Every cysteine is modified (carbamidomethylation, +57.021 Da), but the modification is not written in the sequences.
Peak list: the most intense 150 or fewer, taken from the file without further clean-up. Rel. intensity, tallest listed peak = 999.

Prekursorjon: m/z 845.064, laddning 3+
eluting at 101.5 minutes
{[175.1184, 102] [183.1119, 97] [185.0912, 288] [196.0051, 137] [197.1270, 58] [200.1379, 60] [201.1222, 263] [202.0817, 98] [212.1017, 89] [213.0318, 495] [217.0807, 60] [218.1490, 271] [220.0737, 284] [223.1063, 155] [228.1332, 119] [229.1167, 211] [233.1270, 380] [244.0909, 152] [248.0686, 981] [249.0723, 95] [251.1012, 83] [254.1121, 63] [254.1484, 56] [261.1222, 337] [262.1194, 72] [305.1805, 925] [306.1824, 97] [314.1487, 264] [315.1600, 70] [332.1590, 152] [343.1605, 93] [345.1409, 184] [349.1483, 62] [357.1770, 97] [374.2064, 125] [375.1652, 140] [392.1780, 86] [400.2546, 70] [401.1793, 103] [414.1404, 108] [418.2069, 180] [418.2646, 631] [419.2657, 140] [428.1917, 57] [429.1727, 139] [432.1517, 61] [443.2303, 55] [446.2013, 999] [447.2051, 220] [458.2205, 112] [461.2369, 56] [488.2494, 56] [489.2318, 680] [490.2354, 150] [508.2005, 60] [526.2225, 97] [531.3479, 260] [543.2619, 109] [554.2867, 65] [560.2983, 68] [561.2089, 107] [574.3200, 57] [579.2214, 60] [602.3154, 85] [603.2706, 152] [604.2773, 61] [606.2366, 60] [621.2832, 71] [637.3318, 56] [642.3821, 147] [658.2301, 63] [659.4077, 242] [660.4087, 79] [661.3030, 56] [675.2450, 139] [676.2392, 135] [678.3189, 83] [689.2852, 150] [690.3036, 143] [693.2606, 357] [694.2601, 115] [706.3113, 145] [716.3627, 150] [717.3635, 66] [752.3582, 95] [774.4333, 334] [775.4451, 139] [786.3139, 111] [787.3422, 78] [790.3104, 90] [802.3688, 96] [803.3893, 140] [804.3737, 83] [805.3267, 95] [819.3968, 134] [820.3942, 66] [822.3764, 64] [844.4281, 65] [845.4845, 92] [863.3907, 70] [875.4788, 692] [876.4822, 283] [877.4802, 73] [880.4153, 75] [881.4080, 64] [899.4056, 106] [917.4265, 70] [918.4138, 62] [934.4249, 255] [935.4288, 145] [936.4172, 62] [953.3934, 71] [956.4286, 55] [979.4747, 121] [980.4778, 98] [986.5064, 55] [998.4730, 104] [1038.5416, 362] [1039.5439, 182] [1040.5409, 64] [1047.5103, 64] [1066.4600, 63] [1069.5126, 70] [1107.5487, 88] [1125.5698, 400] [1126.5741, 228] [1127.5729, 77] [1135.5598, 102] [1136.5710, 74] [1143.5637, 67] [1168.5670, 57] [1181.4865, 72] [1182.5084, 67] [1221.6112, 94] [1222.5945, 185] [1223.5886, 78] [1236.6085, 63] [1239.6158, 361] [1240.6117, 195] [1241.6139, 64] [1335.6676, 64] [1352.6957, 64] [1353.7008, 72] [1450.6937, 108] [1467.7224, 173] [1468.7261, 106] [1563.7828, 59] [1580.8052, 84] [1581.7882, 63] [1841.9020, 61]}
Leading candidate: SCPSFNPYLDLNSYTDQILSAK, 99%
Matched intensity: 72%
Cleavages seen: 18 of 21
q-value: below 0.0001
Source protein: Putative Deoxyhypusine synthase (NITMOv2_4302, A0A0K2GII3)
Precursor neutral mass: 2532.170 Da
Order taken from the database: S1-C2, P3-S4, A21-K22
Identified fragments: int. PS = 185.0912 | y2-H2O = 200.1379 | y2-NH3 = 201.1222 | int. NS = 202.0817 | int. NP = 212.1017 | int. TD = 217.0807 | y2 = 218.1490 | a2 = 220.0737 | int. SY-CO = 223.1063 | int. LN = 228.1332 | int. LD = 229.1167 | int. PY-CO = 233.1270 | int. DQ = 244.0909 | b2 = 248.0686 | b2 isotope = 249.0723 | int. SY = 251.1012 | int. PY = 261.1222 | int. FN = 262.1194 | y3 = 305.1805 | y3 isotope = 306.1824 | int. PSF-H2O = 314.1487 | int. PSF = 332.1590 | int. DLN = 343.1605 | int. TDQ = 345.1409 | int. SFN = 349.1483 | int. DQI = 357.1770 | int. PYL = 374.2064 | int. NPY = 375.1652 | int. YLD = 392.1780 | y4-H2O = 400.2546 | b4-H2O = 414.1404 | y4 = 418.2646 | y4 isotope = 419.2657 | b4 = 432.1517 | int. PSFN = 446.2013 | int. PSFN isotope = 447.2051 | int. TDQI = 458.2205 | int. NPYL = 488.2494 | int. PYLD = 489.2318 | int. PYLD isotope = 490.2354 | int. YTDQ = 508.2005 | y5 = 531.3479 | y10-H2O 2+ = 554.2867 | b5-H2O = 561.2089 | b5 = 579.2214 | int. PYLDL = 602.3154 | y6-NH3 = 642.3821 | y6 = 659.4077 | y6 isotope = 660.4087 | b6-H2O = 675.2450 | b6-NH3 = 676.2392 | b6 = 693.2606 | b6 isotope = 694.2601 | int. PSFNPY = 706.3113 | int. PYLDLN = 716.3627 | int. PYLDLN isotope = 717.3635 | y7 = 774.4333 | b7 = 790.3104 | y8 = 875.4788 | y8 isotope = 876.4822 | y8 2nd isotope = 877.4802 | y9 = 1038.5416 | y9 isotope = 1039.5439 | y9 2nd isotope = 1040.5409 | b9 = 1066.4600 | y10 = 1125.5698 | y10 isotope = 1126.5741 | y10 2nd isotope = 1127.5729 | y20 2+ = 1143.5637 | b10 = 1181.4865 | y11-H2O = 1221.6112 | y11-NH3 = 1222.5945 | y11-NH3 isotope = 1223.5886 | y11 = 1239.6158 | y11 isotope = 1240.6117 | y11 2nd isotope = 1241.6139 | y12-NH3 = 1335.6676 | y12 = 1352.6957 | y12 isotope = 1353.7008 | y13-NH3 = 1450.6937 | y13 = 1467.7224 | y13 isotope = 1468.7261 | y14-NH3 = 1563.7828 | y14 = 1580.8052

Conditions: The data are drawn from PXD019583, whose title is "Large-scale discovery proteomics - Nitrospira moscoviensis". Taxonomy: Nitrospira moscoviensis. Conditions of this sample: run type: fraction series; strain: M-1; genome: NZ_CP011801.1; material: cells; medium: NOB mineral salts medium with nitrite; setting: membrane bioreactor, steady state; extract: soluble protein fraction, high pH reversed-phase fractionated; fraction: high pH fraction 6. Protease used: trypsin. MS/MS acquired on Q Exactive.